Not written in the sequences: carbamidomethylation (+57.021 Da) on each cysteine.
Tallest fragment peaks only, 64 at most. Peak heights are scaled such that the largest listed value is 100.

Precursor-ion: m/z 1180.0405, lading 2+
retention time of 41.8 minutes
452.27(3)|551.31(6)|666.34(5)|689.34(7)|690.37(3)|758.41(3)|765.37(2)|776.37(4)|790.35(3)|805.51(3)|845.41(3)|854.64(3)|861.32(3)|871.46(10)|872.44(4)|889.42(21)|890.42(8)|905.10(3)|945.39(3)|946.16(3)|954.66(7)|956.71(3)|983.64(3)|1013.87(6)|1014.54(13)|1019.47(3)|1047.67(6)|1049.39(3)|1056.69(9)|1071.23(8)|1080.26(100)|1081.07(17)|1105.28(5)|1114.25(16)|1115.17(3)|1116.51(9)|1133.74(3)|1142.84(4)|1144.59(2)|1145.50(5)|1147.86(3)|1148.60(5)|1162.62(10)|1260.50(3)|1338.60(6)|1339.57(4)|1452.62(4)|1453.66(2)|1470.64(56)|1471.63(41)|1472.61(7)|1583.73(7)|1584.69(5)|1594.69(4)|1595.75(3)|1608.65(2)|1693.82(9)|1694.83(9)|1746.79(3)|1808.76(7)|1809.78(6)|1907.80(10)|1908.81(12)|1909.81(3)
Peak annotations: 452.27 (y5) | 551.31 (y6) | 666.34 (y7) | 765.37 (y8) | 1145.50 (y11) | 1260.50 (y12) | 1470.64 (y14) | 1583.73 (y15) | 1746.79 (y16) | 1080.26 (y20²⁺) | 776.37 (b7) | 889.42 (b8) | 1594.69 (b14) | 1693.82 (b15) | 1808.76 (b16) | 1907.80 (b17) | 1056.69 (b19²⁺) | 1114.25 (b20²⁺) | 1452.62 (y14-H2O) | 1071.23 (y20-H2O²⁺) | 758.41 (b7-H2O) | 871.46 (b8-H2O) | 890.42 (b8 iso1) | 1471.63 (y14 iso1) | 1584.69 (y15 iso1) | 1595.75 (b14 iso1) | 1694.83 (b15 iso1) | 1809.78 (b16 iso1) | 1908.81 (b17 iso1)
Proposed sequence: VTPEGEYIPLDHQDVDVGFDGG
Reliability: firm
Other possibilities: none in contention
Modifications: none
Formula: C104H151N25O38
Calculated monoisotopic mass: 2358.0652 Da
Explained intensity: 70%
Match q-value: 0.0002
Observed mass: 2358.066 Da
Stretches of unproven order: V1-T2, P3-E6, P9-L10, H12-D14, G18-F19

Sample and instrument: Recorded for this sample: run type: standard; material: synthetic tryptic peptide pool. Instrument: Orbitrap Fusion ETD; fragmentation: CID. Expect fragment mass errors of up to 0.5 m/z. The peptides are synthetic standards.